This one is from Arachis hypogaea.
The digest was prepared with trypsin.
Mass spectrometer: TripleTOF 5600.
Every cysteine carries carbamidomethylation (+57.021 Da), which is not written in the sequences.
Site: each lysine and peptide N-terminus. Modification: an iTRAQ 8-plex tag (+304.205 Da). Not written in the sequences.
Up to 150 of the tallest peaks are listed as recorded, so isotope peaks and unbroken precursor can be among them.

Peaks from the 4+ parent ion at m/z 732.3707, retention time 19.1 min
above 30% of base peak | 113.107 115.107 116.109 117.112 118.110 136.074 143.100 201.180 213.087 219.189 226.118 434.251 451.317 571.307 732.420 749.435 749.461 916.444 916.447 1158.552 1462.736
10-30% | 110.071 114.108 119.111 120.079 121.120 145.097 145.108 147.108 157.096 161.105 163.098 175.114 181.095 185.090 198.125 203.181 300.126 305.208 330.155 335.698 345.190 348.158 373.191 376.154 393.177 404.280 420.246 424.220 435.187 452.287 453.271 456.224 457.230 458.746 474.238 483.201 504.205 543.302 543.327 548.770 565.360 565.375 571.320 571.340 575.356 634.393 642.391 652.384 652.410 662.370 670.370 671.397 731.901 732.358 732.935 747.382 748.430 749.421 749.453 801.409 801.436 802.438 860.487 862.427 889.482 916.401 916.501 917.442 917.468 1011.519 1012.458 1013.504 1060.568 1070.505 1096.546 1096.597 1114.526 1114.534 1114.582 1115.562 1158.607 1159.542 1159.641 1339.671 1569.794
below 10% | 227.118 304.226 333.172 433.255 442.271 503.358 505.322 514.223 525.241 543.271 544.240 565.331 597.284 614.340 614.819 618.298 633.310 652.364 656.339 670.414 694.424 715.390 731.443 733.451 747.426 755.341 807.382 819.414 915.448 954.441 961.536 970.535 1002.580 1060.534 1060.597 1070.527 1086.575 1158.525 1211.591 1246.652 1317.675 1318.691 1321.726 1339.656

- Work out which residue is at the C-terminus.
  K, that is, lysine.

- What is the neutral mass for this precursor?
  (m/z − 1.00728) × 4 = 2925.454 Da.

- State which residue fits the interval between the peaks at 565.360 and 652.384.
  A residue mass of 87.032, that of serine (S), matches the observed gap of 87.024.

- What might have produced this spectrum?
  EHVMDPTPQFTSPDYQPSNK (0.99)

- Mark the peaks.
  reporter 116.109
imm Y 136.074
reporter 115.107
b1+ 434.251
b5+ 916.447
reporter 113.107
y1+ 451.317
reporter 118.110
reporter 117.112
b7+ 1114.534
reporter 114.108
b3+ 670.370
y3+ 652.384
reporter 119.111
b7-H2O+ 1096.546
imm H 110.071
reporter 121.120
b4+ 801.436
b3++ 335.698
b7-H2O++ 548.770
internal PDYQ 504.205
a3+ 642.391
a2+ 543.327
b11-H2O+ 1569.794
b6+ 1013.504
b2+ 571.320
b9+ 1339.671
b4+ iso1 802.438
internal HVMD 483.201
y2+ 565.360
y4+ 749.453
internal PTPQ 424.220
y5-NH3+ 860.487
y3-H2O+ 634.393
b8+ 1211.591
b3-H2O+ 652.364

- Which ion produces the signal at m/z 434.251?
  m/z 434.251 = b1+; the first residue (E), charge 1+.

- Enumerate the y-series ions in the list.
  y1, y2, y3 and y4.

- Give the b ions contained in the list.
  b1, b2, b3, b4, b5, b6, b7, b8 and b9.